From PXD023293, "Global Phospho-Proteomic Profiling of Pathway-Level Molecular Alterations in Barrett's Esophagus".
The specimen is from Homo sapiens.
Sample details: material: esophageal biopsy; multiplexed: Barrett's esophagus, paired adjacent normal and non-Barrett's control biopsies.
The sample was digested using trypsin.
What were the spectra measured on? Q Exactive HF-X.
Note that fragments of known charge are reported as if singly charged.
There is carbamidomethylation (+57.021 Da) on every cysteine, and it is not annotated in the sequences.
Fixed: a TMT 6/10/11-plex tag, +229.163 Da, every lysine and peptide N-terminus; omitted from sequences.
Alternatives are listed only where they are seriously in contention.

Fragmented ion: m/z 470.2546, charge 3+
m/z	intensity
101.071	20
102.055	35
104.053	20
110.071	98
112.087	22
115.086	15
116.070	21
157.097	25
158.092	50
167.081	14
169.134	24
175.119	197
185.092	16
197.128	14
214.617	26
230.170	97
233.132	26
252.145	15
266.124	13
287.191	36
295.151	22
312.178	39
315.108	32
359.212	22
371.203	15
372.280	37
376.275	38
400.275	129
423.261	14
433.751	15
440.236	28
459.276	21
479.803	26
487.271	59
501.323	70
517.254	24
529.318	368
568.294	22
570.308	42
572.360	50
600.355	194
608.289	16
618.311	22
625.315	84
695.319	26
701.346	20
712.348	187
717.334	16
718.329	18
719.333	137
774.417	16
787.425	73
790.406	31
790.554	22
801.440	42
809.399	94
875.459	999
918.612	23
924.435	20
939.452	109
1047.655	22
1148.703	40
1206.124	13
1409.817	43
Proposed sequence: GLEAPSGQQHR
Assignment confidence: 0.99
Modified residues: only the fixed ones
Elemental formula: C56[13C]4H98N19[15N]O19
Precursor mass error: -0.1 ppm
Matched intensity: 48%
Bonds covered: 10 of 10
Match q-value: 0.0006
Measured neutral mass: 1407.742 Da
Stretches of unproven order: none
Peak labels: 101.071 (Imm-Q), 102.055 (Imm-E), 110.071 (Imm-H), 112.087 (Imm-R-17), 157.097 (int PS-28), 158.092 (y_1-17), 167.081 (int PS-18), 175.119 (y_1), 185.092 (int PS), 230.170 (intact tag), 266.124 (int QH), 287.191 (b_1), 295.151 (y_2-17), 312.178 (y_2), 372.280 (a_2), 400.275 (b_2), 440.236 (y_3), 501.323 (a_3), 529.318 (b_3), 568.294 (y_4), 572.360 (a_4), 600.355 (b_4), 608.289 (y_5-17), 625.315 (y_5), 695.319 (y_6-17), 712.348 (y_6), 809.399 (y_7)